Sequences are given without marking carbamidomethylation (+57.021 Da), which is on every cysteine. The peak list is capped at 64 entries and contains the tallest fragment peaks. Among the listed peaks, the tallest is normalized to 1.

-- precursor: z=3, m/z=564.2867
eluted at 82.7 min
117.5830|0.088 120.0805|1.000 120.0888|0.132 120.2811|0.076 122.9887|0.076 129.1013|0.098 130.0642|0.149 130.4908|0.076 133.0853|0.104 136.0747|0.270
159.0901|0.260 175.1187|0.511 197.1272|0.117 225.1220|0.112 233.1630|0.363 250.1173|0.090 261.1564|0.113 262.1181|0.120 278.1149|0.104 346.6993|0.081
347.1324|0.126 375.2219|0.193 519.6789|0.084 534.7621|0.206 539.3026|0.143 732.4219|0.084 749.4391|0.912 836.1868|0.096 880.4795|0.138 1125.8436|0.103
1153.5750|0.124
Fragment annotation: y1 (175.12) | y4 (539.30) | y6 (749.44) | y6 2+ (375.22) | y7 (880.48) | y9 (1153.58) | b2 (261.16) | y6-NH3 (732.42) | a2 (233.16) | NY-CO internal (250.12) | FN internal (262.12) | NY internal (278.11) | imm(F) (120.08) | imm(Y) (136.07) | imm(W) (159.09)
First choice: IFNYSWMPLNLHR - 0.99
PTMs: none; Chemical formula: C80H115N21O18S; Theoretical neutral mass: 1689.8450 Da; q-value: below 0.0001; From protein: Uncharacterized protein (NITMOv2_0732, A0A0K2G884); Position in protein: 209-221; Stretches of unproven order: I1-F2, N3-Y4, S5-W6, P8-L9, N10-H12

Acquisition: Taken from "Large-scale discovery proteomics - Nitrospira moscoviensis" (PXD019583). The sample comes from Nitrospira moscoviensis. Sample conditions: run type: fraction series; strain: M-1; genome: NZ_CP011801.1; material: cells; medium: NOB mineral salts medium with nitrite; setting: membrane bioreactor, steady state; extract: soluble protein fraction, high pH reversed-phase fractionated; fraction: high pH fraction 8. The digesting enzyme was trypsin. MS instrument: Q Exactive.